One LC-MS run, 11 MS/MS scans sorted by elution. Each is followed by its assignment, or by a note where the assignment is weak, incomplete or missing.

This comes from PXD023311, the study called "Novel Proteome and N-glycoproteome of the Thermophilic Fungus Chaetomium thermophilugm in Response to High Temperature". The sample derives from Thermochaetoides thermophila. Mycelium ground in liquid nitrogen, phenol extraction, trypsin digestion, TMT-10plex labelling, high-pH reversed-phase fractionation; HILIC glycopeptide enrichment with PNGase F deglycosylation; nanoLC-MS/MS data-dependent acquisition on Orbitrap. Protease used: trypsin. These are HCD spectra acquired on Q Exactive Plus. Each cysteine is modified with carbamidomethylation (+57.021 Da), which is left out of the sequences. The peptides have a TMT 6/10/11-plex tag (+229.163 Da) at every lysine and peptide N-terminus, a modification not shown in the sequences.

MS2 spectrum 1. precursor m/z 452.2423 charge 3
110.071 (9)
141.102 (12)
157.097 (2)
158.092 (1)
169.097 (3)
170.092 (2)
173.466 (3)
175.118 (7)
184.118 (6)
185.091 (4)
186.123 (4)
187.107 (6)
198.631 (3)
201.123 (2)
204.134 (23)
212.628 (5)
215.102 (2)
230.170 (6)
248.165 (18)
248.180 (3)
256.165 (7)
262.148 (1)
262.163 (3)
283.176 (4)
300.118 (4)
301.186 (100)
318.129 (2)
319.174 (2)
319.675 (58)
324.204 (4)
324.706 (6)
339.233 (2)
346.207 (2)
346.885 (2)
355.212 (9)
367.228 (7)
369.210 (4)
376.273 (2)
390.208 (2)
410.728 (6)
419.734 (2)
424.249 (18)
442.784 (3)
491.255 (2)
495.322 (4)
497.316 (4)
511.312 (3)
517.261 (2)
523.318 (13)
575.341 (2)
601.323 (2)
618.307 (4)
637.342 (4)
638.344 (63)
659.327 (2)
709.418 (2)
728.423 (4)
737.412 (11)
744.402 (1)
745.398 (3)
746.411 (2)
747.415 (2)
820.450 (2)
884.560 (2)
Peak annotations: -
Proposed peptide: unidentified
Measured neutral mass: 1353.705 Da

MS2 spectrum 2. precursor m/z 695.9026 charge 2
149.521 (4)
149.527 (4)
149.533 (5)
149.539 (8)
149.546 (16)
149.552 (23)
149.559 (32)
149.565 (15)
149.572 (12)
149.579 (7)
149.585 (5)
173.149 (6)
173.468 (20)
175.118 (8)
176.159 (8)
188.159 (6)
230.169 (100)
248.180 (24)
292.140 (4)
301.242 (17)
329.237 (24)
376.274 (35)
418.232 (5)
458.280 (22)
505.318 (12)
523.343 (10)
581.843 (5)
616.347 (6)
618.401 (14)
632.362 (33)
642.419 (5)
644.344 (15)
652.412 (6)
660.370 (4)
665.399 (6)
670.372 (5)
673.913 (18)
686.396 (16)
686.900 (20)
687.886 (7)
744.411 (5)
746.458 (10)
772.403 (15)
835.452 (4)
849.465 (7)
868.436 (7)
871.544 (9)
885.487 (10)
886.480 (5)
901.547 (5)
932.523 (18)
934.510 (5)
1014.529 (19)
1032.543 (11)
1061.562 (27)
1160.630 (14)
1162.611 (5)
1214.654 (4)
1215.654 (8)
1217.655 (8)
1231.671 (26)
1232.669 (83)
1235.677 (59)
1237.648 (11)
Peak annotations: y1 = 376.274; y2 = 505.318; y3 = 618.401; y4 = 746.458; y6 = 932.523; y7 = 1061.562; b1 = 329.237; b2 = 458.280; b4 = 644.344; b5 = 772.403; b6 = 885.487; b7 = 1014.529; a1 = 301.242; a4 = 616.347; a5 = 744.411; prec-H2O^2 = 686.396; tag ion = 230.169; prec-H2O^2 iso1 = 686.900
Proposed peptide: VEGEQLEK via the M+1 peak, probability 0.99
Mods: only the fixed ones
Calculated mass: 1388.7917 Da
Explained intensity: 40%
Measured neutral mass: 1389.791 Da (M+1 peak)

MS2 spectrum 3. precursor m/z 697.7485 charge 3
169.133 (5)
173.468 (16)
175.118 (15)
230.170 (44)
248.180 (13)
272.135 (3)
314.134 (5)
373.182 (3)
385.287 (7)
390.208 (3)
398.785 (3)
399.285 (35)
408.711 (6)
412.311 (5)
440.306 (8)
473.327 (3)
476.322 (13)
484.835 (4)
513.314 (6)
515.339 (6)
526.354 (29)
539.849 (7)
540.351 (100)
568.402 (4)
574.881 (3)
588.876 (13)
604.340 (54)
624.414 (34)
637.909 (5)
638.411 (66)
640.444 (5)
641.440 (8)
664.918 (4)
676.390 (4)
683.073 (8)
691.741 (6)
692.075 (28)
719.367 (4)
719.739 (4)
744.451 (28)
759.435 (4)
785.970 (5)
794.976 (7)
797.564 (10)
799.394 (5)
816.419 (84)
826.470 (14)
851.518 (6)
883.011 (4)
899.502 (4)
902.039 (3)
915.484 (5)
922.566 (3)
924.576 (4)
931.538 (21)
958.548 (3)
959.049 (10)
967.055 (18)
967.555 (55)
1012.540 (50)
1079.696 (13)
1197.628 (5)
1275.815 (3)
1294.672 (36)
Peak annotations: y1 = 175.118; y3 = 390.208; y5 = 604.340; y6 = 719.367; y7 = 816.419; y7^2 = 408.711; y8 = 915.484; y9 = 1012.540; y11 = 1197.628; y12 = 1294.672; y13^2 = 826.470; y14^2 = 883.011; b2 = 440.306; b3 = 797.564; b3^2 = 399.285; b5^2 = 476.322; b6 = 1079.696; b6^2 = 540.351; b7^2 = 588.876; b8 = 1275.815; b8^2 = 638.411; b10^2 = 744.451; b11^2 = 794.976; b12^2 = 851.518; b13^2 = 902.039; y2-NH3 = 272.135; y3-NH3 = 373.182; y7-NH3 = 799.394; b11-H2O^2 = 785.970; a2 = 412.311; prec-H2O^3 = 691.741; prec-NH3^3 = 692.075; int. PDT = 314.134; int. IKP = 568.402; tag ion = 230.170
Proposed peptide: PIKPGQPVPDTITNR, probability 0.99
Mods: only the fixed ones
Calculated mass: 2090.2254 Da
Error: -0.8 ppm
Explained intensity: 70%
Measured neutral mass: 2090.224 Da

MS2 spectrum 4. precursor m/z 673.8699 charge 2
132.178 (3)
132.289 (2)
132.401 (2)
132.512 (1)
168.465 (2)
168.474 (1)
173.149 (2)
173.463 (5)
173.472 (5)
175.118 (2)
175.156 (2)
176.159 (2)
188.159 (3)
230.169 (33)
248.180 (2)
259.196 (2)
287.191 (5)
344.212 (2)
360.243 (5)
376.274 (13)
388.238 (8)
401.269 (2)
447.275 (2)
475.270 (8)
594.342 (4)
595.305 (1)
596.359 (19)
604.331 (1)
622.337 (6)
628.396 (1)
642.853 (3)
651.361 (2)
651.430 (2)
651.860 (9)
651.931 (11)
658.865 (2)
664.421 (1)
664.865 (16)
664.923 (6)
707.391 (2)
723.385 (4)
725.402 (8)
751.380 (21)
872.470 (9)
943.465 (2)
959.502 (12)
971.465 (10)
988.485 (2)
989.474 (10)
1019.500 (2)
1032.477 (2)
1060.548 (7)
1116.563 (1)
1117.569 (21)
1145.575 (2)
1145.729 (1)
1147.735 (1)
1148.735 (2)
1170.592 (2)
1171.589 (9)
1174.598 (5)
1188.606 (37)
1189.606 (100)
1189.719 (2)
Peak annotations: -
Proposed peptide: no peptide assigned
Measured neutral mass: 1345.725 Da

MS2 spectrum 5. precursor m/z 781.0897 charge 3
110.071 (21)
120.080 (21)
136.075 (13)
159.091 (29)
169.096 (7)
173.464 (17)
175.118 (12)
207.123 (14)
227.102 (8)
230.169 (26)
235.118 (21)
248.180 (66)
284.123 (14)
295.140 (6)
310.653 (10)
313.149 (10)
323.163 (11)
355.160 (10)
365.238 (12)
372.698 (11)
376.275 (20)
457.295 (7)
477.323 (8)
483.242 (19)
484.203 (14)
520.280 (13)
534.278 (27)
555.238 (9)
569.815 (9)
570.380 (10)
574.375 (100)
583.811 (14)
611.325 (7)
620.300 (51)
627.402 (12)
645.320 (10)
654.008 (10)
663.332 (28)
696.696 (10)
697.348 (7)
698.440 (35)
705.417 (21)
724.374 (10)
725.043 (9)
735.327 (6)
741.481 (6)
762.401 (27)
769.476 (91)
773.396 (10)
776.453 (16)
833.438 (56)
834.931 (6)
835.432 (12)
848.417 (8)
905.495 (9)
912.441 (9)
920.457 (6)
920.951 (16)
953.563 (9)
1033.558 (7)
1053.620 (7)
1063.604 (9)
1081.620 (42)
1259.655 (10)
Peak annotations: y1 = 376.275; y2 = 477.323; y3 = 574.375; y4 = 705.417; y5 = 776.453; y6 = 905.495; y8 = 1033.558; y10 = 1259.655; b2 = 457.295; b3 = 570.380; b4 = 627.402; b5 = 698.440; b6 = 769.476; b8 = 953.563; b9 = 1081.620; b9-H2O = 1063.604; a6 = 741.481; a9 = 1053.620; int. PEG = 284.123; int. PSQ-H2O = 295.140; int. PSQ = 313.149; int. QPE = 355.160; int. PEGAE = 484.203; int. PEGAEA = 555.238; tag ion = 230.169
Proposed peptide: NLLGAAPSQPEGAEAMPTK via the M+1 peak, probability 0.99
Mods: only the fixed ones
Calculated mass: 2339.2561 Da
Explained intensity: 44%
Measured neutral mass: 2340.247 Da (M+1 peak)

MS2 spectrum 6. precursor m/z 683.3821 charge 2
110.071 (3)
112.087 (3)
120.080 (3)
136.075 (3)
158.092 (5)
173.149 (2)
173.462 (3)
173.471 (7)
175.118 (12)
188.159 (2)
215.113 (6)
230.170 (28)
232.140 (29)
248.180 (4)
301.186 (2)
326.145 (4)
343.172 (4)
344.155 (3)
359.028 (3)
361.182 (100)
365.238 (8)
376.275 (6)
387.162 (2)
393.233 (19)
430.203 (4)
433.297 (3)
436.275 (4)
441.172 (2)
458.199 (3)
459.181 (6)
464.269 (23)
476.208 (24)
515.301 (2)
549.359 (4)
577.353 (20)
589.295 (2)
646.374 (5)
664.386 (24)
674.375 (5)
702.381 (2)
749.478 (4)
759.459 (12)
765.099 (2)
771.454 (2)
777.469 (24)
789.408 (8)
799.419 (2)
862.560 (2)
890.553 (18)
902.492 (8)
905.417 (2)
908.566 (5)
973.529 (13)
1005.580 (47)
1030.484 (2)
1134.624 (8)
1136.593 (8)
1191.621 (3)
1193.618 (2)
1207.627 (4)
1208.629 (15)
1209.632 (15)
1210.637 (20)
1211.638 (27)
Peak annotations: y1 = 175.118; y2 = 232.140; y3 = 361.182; y4 = 476.208; y5 = 589.295; y6 = 702.381; y7 = 789.408; y8 = 902.492; y9 = 973.529; b1 = 393.233; b2 = 464.269; b3 = 577.353; b4 = 664.386; b5 = 777.469; b6 = 890.553; b7 = 1005.580; b8 = 1134.624; y1-NH3 = 158.092; y2-NH3 = 215.113; y3-H2O = 343.172; y3-NH3 = 344.155; y4-H2O = 458.199; y4-NH3 = 459.181; b4-H2O = 646.374; b5-H2O = 759.459; a1 = 365.238; a2 = 436.275; a3 = 549.359; a5 = 749.478; a6 = 862.560; prec-H2O^2 = 674.375; imm(R-NH3) = 112.087; imm(Y) = 136.075; tag ion = 230.170
Proposed peptide: YAISLLN[+0.9840]EGR, probability 0.99
Mods: deamidation on N7
Calculated mass: 1364.7503 Da
Error: -0.5 ppm
Explained intensity: 75%
Measured neutral mass: 1364.750 Da

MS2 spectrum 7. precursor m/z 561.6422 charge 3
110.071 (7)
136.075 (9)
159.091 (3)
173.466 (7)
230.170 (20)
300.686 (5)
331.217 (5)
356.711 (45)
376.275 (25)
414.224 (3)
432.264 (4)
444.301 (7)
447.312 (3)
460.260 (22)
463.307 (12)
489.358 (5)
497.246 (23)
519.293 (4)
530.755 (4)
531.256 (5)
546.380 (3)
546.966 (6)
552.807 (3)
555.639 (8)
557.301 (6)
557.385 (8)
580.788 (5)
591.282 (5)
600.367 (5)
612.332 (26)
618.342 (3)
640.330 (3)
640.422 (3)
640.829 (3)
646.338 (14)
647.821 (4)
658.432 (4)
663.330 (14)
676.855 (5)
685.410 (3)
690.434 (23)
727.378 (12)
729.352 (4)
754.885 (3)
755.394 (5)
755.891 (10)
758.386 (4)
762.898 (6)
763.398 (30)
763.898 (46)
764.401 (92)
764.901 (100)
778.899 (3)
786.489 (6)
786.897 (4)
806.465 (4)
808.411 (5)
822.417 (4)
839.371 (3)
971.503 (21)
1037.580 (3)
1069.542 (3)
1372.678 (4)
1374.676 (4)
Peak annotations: y1 = 376.275; y2 = 489.358; y5 = 690.434; y6^2 = 414.224; y8 = 1037.580; y8^2 = 519.293; y9^2 = 612.332; y10^2 = 676.855; b1 = 331.217; b2 = 460.260; b3 = 646.338; a2 = 432.264; a3 = 618.342; prec-H2O^3 = 555.639; imm(W) = 159.091; tag ion = 230.170
Proposed peptide: TEWPLDGGSIK + a sodium ion in place of a proton (+21.982 Da) (site open), probability 0.90
Measured neutral mass: 1681.905 Da

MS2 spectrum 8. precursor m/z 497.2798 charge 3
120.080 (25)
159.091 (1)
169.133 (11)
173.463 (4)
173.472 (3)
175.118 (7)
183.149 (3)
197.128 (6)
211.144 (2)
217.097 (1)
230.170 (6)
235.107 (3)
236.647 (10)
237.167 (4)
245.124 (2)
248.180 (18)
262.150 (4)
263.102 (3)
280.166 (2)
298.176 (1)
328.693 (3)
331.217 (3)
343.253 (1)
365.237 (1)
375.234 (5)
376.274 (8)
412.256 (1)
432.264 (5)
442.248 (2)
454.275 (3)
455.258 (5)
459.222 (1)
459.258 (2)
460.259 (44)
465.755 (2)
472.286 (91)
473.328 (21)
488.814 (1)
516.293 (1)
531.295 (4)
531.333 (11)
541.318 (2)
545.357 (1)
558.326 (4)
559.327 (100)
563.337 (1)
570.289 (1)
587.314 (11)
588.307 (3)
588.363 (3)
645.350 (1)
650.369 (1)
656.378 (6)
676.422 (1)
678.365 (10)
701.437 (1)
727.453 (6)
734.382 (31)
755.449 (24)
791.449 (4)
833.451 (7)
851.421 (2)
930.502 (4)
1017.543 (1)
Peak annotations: y1 = 175.118; y2 = 262.150; y3 = 375.234; y4 = 472.286; y4^2 = 236.647; y5 = 587.314; y6 = 734.382; y7 = 833.451; y8 = 930.502; y8^2 = 465.755; b1 = 331.217; b2 = 460.259; b3 = 559.327; b4 = 656.378; b5 = 755.449; b7 = 1017.543; y2-NH3 = 245.124; y4-H2O = 454.275; y4-NH3 = 455.258; y5-NH3 = 570.289; b2-H2O = 442.248; b3-H2O = 541.318; a2 = 432.264; a3 = 531.333; a5 = 727.453; int. VP-CO = 169.133; int. PL-CO = 183.149; int. VP = 197.128; int. PL = 211.144; int. FD-CO = 235.107; int. FD = 263.102; int. PLS-H2O = 280.166; int. PLS = 298.176; int. PVFD = 459.222; imm(F) = 120.080; tag ion = 230.170
Proposed peptide: TEVPVFDPLSR via the M+1 peak, probability 0.99
Mods: only the fixed ones
Calculated mass: 1487.8187 Da
Explained intensity: 80%
Measured neutral mass: 1488.818 Da (M+1 peak)

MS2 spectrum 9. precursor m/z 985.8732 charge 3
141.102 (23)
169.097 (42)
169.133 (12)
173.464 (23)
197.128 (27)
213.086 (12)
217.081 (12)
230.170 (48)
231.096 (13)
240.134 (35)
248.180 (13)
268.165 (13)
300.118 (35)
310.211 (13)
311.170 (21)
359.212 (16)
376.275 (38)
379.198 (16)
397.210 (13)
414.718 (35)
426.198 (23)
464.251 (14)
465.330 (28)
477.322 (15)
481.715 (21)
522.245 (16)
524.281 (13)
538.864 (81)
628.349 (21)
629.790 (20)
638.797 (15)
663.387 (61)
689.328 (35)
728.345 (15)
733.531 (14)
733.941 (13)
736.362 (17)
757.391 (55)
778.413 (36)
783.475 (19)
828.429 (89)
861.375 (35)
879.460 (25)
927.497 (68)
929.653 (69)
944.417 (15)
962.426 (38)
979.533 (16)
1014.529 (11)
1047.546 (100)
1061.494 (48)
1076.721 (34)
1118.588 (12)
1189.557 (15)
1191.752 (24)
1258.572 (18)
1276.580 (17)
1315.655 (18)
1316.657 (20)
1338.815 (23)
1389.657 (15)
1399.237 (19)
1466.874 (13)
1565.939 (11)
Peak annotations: y1 = 376.275; y2 = 733.531; y4 = 929.653; y4^2 = 465.330; y5 = 1076.721; y5^2 = 538.864; y6 = 1191.752; y7 = 1338.815; y8 = 1466.874; y8^2 = 733.941; y9 = 1565.939; y9^2 = 783.475; b1 = 359.212; b4 = 689.328; b6 = 861.375; b7 = 962.426; b8 = 1061.494; b9 = 1189.557; b10 = 1276.580; b11 = 1389.657; b5-H2O = 728.345; b7-H2O = 944.417; b10-H2O = 1258.572; prec-H2O^3 = 979.533; tag ion = 230.170
Proposed peptide: ESQDGDTVQSIVQFDFPVKK via the M+1 peak, probability 0.99
Mods: only the fixed ones
Calculated mass: 2953.6005 Da
Explained intensity: 40%
Measured neutral mass: 2954.598 Da (M+1 peak)

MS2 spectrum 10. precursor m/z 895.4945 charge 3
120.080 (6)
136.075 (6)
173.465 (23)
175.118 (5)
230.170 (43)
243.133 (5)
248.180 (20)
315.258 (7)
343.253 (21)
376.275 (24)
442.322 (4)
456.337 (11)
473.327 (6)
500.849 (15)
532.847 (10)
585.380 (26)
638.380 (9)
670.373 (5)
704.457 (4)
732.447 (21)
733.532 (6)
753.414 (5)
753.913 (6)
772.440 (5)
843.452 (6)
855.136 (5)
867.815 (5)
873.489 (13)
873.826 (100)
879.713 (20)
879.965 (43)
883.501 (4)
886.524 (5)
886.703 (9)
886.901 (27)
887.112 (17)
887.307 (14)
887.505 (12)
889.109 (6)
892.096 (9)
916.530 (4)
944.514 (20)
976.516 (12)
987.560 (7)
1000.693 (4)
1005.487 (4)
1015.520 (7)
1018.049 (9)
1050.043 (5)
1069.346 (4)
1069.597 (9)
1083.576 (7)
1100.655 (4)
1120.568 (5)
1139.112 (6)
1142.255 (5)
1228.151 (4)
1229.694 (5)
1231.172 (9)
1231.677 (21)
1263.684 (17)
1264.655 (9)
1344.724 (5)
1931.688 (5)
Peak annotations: y1 = 376.275; y2 = 733.532; y5^2 = 532.847; y7^2 = 670.373; y13^2 = 976.516; y14^2 = 1050.043; b1 = 343.253; b2 = 456.337; b3 = 585.380; b4 = 732.447; b6 = 916.530; b7 = 987.560; b8 = 1100.655; b9 = 1229.694; b10 = 1344.724; y5-CH4SO = 1000.693; y5-CH4SO^2 = 500.849; y7-CH4SO^2 = 638.380; y13-CH4SO^2 = 944.514; y14-CH4SO^2 = 1018.049; a1 = 315.258; a4 = 704.457; prec-CH4SO^3 = 873.826; imm(F) = 120.080; tag ion = 230.170
Proposed peptide: LLEFPSALEDCDM[+15.9949]AIKK via the M+1 peak, probability 0.99
Mods: oxidation on M13
Calculated mass: 2682.4581 Da
Explained intensity: 49%
Measured neutral mass: 2683.462 Da (M+1 peak)

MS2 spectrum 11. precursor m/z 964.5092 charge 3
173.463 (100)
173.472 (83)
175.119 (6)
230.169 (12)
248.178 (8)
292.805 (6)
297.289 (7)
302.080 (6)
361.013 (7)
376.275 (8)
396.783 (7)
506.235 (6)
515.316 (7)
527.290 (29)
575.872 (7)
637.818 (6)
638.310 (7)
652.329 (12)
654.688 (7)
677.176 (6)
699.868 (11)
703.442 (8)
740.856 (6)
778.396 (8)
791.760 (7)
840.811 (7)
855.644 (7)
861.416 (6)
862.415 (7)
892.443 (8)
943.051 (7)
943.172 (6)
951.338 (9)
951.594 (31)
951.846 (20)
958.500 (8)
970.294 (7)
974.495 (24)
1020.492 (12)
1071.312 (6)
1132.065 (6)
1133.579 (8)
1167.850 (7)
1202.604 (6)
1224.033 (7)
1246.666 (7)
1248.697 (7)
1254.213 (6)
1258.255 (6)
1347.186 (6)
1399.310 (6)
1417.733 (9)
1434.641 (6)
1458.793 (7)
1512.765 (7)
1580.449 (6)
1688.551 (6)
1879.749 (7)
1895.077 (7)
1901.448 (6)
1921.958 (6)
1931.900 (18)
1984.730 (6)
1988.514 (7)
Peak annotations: y1 = 175.119; y5 = 527.290; y7 = 778.396; y8 = 892.443; y9 = 1020.492; y10 = 1133.579; y11 = 1246.666; b2 = 515.316; b5 = 861.416; b6 = 974.495; b8 = 1202.604; prec-NH3^3 = 958.500; tag ion = 230.169; b5 iso1 = 862.415
Proposed peptide: WVECGILDTLVEILQNNHPPASR via the M+1 peak, probability 0.99
Mods: only the fixed ones
Calculated mass: 2889.5010 Da
Explained intensity: 21%
Measured neutral mass: 2890.506 Da (M+1 peak)